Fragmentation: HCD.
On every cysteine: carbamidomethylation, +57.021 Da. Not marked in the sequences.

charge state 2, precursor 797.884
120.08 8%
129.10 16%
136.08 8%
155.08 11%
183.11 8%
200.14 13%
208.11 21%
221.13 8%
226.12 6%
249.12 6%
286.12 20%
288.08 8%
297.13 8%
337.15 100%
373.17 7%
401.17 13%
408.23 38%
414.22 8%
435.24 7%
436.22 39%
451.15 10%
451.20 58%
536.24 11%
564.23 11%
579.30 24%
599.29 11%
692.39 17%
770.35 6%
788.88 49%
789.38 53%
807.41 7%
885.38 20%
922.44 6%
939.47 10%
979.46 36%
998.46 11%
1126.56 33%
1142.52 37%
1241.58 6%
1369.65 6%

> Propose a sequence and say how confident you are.
QPQVYGN[Deamidated]DIKPGMF
Reliability: 0.99
Alternatives: n/a

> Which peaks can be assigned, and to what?
297.13 [y2], 451.20 [y4], 579.30 [y5], 807.41 [y7], 922.44 [y8], 979.46 [y9], 1142.52 [y10], 1241.58 [y11], 1369.65 [y12], 226.12 [b2], 208.11 [b2-H2O], 337.15 [b3-NH3], 435.24 [b4-H2O], 436.22 [b4-NH3], 599.29 [b5-NH3], 770.35 [b7-H2O], 885.38 [b8-H2O], 998.46 [b9-H2O], 1126.56 [b10-H2O], 788.88 [prec-H2O^2], 789.38 [prec-NH3^2], 155.08 [int(PG)], 286.12 [int(PGM)], 288.08 [int(GN[Deamidated]D)], 401.17 [int(GN[Deamidated]DI)], 414.22 [int(KPGM)], 451.15 [int(YGN[Deamidated]D)], 120.08 [imm(F)], 136.08 [imm(Y)]

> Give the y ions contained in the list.
y2, y4, y5, y7, y8, y9, y10, y11 and y12.

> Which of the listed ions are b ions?
b2.

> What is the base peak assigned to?
The signal at m/z 337.15 corresponds to b3-NH3, namely the first 3 residues (QPQ), charge 1+ after loss of ammonia.